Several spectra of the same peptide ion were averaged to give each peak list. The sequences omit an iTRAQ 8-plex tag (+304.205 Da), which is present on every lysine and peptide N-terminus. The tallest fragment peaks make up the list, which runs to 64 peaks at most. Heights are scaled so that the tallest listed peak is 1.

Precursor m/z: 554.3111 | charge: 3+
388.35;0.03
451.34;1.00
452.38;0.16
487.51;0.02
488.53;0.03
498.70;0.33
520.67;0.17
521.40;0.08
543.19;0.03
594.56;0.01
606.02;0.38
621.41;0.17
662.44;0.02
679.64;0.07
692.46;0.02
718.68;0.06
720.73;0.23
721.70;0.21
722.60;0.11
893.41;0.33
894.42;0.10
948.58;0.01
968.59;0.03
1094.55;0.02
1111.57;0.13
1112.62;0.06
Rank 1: VDGMDAFAVK
Estimated probability: 99%
Share of listed intensity explained: 67%; Cleavages seen: 5 of 9; From protein: Pyruvate dehydrogenase E1 component subunit alpha-1, mitochondrial (E1 ALPHA, P52901); Location: 254-263; Order not fixed by the main ion series: V1-G3, M4-A6
Fragment annotation:
- y1, 451.34
- y1 M+1, 452.38
- b7++, 520.67
- y7++, 543.19
- b9++, 606.02
- y3, 621.41
- b6, 893.41
- b6 M+1, 894.42
- b8, 1111.57
- b8 M+1, 1112.62

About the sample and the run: The sample analysed here came from Arabidopsis thaliana. MS/MS fragmentation: CID. The fragment scans are low resolution (about ±0.5 m/z).